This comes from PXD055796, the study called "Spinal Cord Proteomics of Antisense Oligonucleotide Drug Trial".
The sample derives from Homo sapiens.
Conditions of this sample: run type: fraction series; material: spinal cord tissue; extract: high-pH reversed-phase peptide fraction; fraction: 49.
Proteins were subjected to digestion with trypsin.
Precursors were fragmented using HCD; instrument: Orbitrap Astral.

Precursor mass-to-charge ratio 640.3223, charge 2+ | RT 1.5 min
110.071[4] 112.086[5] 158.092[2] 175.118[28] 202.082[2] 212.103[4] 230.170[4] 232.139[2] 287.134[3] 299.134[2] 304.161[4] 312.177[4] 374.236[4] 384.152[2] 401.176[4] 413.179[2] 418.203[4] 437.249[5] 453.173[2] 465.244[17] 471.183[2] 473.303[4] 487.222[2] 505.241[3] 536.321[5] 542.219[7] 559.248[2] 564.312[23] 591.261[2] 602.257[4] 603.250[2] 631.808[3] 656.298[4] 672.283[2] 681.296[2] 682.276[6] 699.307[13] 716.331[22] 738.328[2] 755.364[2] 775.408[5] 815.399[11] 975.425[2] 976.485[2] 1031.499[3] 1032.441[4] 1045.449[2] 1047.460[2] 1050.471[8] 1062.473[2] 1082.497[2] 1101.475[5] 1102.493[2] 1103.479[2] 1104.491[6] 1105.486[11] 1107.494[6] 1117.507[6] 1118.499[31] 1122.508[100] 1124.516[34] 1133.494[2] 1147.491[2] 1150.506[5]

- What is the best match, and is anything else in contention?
  [+304.2071]-C[+57.0215]VPNSNER
Match probability: 99%

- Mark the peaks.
  112.086 [R-NH3 immonium]; 158.092 [y1-NH3]; 175.118 [y1]; 287.134 [y2-NH3]; 299.134 [internal PNS]; 304.161 [y2]; 401.176 [y3-NH3]; 413.179 [internal PNSN]; 418.203 [y3]; 437.249 [a1]; 465.244 [b1]; 487.222 [y4-H2O]; 505.241 [y4]; 536.321 [a2]; 542.219 [internal PNSNE]; 564.312 [b2]; 602.257 [y5-NH3]; 631.808 [p-NH3^2+]; 699.307 [y6-NH3]; 716.331 [y6]; 775.408 [b4]; 815.399 [y7]; 976.485 [b6]

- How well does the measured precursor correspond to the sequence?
  m/z (calc) = 640.3228; error = -0.8 ppm.

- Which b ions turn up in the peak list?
  b1, b2, b4 and b6.

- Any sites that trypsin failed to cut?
  Count: 0.